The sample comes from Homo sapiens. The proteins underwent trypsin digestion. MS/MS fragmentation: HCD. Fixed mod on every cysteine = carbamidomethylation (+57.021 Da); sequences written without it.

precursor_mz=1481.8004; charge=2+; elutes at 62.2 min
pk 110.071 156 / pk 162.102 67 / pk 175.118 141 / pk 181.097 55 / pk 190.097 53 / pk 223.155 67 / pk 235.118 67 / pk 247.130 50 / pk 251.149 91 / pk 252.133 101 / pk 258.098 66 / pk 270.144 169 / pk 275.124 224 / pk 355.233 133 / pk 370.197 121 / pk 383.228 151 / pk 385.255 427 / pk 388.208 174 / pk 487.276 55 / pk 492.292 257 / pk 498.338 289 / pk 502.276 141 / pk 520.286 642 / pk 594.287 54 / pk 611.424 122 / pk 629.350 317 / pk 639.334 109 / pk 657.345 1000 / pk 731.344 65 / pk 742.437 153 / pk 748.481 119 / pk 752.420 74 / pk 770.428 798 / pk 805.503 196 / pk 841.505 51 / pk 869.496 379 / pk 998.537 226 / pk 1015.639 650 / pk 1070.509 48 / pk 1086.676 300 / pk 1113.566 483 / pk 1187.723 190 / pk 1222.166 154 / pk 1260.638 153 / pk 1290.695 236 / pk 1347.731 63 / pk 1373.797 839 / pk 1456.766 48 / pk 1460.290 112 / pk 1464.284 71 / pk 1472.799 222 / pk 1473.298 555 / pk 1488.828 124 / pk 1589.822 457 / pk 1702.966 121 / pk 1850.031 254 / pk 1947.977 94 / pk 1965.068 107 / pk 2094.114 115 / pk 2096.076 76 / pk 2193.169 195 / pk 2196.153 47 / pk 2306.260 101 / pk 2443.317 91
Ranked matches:
- PTAIHHIVEDFLTDWTAPIGHILPLR [99%]
Modifications: none
Chemical formula: C139H212N36O36
Theoretical neutral mass: 2961.5865 Da
Mass error: -0.1 ppm
Backbone bonds with an ion: 20 of 25
Source protein: FAD-dependent oxidoreductase domain-containing protein 2 (FOXRED2, Q8IWF2)
Residues: 557-582
Neutral mass: 2961.586 Da
Order taken from the database: P1-A3, L12-T13, P18-I19, P24-L25
Peak labels: 657.345 = b6 | 1373.797 = y12 | 770.428 = b7 | 1015.639 = y9 | 520.286 = b5 | 1473.298 = precursor-H2O++ isotope | 1113.566 = b10 | 385.255 = y3 | 869.496 = b8 | 629.350 = a6 | 1086.676 = y10 | 498.338 = y4 | 492.292 = a5 | 1850.031 = y16 | 1290.695 = y22++ | 998.537 = b9 | 275.124 = int(HH) | 1472.799 = precursor-H2O++ | 805.503 = y7 | 2193.169 = y19 | 1187.723 = y11 | 388.208 = int(IHH) | 270.144 = b3 | 110.071 = imm(H) | 1222.166 = y21++ | 1260.638 = b11 | 742.437 = a7 | 383.228 = b4 | 175.118 = y1 | 502.276 = b5-H2O | 355.233 = a4 | 1488.828 = y13 | 611.424 = y5 | 1702.966 = y15 | 748.481 = y6 | 2094.114 = y18 | 639.334 = b6-H2O | 1965.068 = y17 | 2306.260 = y20 | 252.133 = b3-H2O | 2443.317 = y21 | 251.149 = int(IH) | 752.420 = b7-H2O | 223.155 = int(IH-CO) | 181.097 = b2-H2O | 487.276 = int(HHIV) | 841.505 = a8 | 247.130 = int(HH-CO) | 1456.766 = b13-H2O